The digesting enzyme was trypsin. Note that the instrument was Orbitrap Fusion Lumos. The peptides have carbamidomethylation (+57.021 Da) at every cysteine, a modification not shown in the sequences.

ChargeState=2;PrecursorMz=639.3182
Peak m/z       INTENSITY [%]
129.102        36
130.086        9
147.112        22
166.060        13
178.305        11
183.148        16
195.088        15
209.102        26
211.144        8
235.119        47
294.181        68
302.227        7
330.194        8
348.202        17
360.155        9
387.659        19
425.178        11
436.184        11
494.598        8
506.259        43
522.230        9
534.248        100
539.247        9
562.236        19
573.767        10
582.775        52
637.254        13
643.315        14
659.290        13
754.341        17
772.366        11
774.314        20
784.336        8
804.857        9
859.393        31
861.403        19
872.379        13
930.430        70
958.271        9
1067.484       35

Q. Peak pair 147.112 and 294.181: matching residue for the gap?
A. The difference is 147.069, which corresponds to phenylalanine (F), residue mass 147.068.

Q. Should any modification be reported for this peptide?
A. The answer is no.

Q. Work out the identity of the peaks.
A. 534.248 = y9^2, 930.430 = y8, 294.181 = y2, 582.775 = y10^2, 235.119 = internal PH, 506.259 = y4, 129.102 = y1-H2O, 1067.484 = y9, 859.393 = y7, 209.102 = internal HA, 147.112 = y1, 348.202 = b3, 183.148 = a2, 643.315 = y5, 659.290 = internal PHASEH, 425.178 = internal HASE, 772.366 = b7, 573.767 = y10-H2O^2, 130.086 = y1-NH3, 522.230 = internal PHASE, 360.155 = internal PDF, 211.144 = b2, 330.194 = b3-H2O

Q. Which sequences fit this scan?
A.
  IPHASEHPDFK (very strong)

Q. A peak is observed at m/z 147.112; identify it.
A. Assignment for m/z 147.112: y1, i.e. the last residue (K), charge 1+.

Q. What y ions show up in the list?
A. y1, y2, y4, y5, y7, y8, y9 and y10.

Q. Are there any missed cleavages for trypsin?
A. No missed sites.

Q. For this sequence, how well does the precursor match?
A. The deviation from the calculated m/z of 639.3173 is +1.4 ppm.